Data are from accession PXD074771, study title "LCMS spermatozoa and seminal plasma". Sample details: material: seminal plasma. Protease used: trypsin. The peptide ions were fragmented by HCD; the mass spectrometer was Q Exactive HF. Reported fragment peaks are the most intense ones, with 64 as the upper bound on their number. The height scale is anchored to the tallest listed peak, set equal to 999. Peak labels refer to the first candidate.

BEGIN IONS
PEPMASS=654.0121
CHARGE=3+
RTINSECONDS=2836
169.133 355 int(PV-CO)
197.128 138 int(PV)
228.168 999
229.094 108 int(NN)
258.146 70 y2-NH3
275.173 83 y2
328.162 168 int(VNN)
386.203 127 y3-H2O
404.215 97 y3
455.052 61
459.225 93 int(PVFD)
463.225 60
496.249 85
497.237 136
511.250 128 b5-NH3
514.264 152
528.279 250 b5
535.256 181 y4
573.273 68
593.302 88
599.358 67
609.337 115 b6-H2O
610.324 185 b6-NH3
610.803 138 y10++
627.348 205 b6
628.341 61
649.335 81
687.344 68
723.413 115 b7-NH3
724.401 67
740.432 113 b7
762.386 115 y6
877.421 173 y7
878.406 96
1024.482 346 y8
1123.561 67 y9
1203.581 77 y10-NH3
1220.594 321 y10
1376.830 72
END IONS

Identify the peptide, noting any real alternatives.
1. ISVNNVLPVFDNLMEQK [secure]

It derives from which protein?
Cathepsin D (CTSD, A0A9L0TJA6), residues 208 to 224.